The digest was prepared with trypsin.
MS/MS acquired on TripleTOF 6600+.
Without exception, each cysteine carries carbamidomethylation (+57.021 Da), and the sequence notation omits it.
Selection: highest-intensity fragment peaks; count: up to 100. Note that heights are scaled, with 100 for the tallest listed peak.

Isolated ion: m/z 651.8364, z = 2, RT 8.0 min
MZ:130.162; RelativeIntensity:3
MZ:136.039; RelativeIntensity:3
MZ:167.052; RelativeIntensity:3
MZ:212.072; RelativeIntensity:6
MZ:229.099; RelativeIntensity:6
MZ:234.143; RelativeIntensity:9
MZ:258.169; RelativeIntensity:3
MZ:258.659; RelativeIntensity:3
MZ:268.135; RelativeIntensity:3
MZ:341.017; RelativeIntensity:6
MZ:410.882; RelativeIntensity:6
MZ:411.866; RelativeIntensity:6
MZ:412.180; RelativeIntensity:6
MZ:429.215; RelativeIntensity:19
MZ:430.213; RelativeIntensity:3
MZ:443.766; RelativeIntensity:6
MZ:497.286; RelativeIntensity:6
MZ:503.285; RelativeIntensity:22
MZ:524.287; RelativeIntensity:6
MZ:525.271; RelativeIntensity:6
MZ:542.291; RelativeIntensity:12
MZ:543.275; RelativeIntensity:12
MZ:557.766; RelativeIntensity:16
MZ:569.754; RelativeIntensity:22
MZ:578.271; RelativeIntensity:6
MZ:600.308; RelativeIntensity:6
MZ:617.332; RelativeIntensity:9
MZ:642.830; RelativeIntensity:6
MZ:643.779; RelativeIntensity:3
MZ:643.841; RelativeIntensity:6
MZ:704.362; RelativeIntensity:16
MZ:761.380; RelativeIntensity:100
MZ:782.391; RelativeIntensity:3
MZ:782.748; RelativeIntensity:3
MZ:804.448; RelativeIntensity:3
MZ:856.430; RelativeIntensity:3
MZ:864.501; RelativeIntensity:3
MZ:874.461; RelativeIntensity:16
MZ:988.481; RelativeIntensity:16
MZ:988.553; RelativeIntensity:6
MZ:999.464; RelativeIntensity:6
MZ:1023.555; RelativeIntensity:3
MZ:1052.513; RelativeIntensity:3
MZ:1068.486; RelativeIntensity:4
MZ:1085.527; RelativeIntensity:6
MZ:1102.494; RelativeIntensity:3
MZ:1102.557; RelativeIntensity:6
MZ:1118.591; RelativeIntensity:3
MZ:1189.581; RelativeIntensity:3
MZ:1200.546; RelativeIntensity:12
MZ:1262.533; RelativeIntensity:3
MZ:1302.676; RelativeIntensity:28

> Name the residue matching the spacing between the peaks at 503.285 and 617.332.
Gap: 114.047 | Match: asparagine (N) | Residue mass: 114.043

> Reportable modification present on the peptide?
No, none to report.

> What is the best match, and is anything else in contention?
LSNNLGSNPTASK
Reliability: near certain

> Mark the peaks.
[(234.143, "y2"), (412.180, "b4-NH3"), (429.215, "b4"), (503.285, "y5"), (524.287, "b5-H2O"), (525.271, "b5-NH3"), (542.291, "b5"), (543.275, "y11-NH3^2"), (600.308, "y6-NH3"), (617.332, "y6"), (642.830, "precursor-H2O^2"), (704.362, "y7"), (761.380, "y8"), (782.391, "b8-H2O"), (874.461, "y9"), (1052.513, "b11-NH3"), (1085.527, "y11-NH3"), (1102.557, "y11"), (1189.581, "y12"), (1302.676, "precursor")]

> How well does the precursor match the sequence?
The computed m/z is 651.8360; the error is therefore +0.5 ppm.

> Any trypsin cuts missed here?
None were missed.

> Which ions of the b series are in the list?
b4 and b5.

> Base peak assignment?
The signal at m/z 761.380 corresponds to y8, namely the last 8 residues (GSNPTASK), charge 1+.